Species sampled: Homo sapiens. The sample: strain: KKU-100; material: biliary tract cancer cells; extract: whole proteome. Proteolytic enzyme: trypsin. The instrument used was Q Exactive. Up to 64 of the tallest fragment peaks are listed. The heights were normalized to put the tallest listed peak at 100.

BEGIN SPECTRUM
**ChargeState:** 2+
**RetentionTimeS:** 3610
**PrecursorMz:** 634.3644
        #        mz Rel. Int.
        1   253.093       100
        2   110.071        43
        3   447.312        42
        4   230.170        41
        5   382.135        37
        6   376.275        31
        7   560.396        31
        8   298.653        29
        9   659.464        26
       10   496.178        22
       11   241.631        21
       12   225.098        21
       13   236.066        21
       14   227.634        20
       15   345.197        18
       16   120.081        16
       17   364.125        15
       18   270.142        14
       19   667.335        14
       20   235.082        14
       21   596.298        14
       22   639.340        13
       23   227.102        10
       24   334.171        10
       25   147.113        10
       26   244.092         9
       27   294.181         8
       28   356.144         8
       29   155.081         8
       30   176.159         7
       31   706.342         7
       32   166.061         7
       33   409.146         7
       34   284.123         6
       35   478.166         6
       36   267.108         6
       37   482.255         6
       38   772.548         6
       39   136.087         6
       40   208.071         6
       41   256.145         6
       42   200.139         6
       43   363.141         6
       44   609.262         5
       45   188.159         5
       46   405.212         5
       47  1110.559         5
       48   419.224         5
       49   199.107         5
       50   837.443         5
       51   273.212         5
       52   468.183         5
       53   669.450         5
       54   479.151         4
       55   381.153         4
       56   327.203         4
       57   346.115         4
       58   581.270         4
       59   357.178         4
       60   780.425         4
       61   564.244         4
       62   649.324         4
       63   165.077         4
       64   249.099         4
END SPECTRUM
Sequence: DHENIVIAK[+229.1629] (prob. 0.99)
PTMs: a TMT 6/10/11-plex tag on K9; Formula: C53[13C]4H95N14[15N]O17; Mass error: +0.6 ppm; Intensity explained: 58%; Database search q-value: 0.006; Organism: Homo sapiens; Neutral mass: 1266.714 Da; Residues whose order the peaks leave open: D1-H2
Fragment matches:
110.071,immonium H
225.098,a(2)
230.170,whole tag
235.082,b(2)-H2O
244.092,int. EN
249.099,int. HE-H2O
253.093,b(2)
267.108,int. HE
327.203,int. NIV
357.178,int. ENI
363.141,int. HEN-H2O
364.125,b(3)-H2O
376.275,y(1)
381.153,int. HEN
382.135,b(3)
447.312,y(2)
468.183,a(4)
478.166,b(4)-H2O
479.151,b(4)-NH3
496.178,b(4)
560.396,y(3)
581.270,a(5)
609.262,b(5)
659.464,y(4)
772.548,y(5)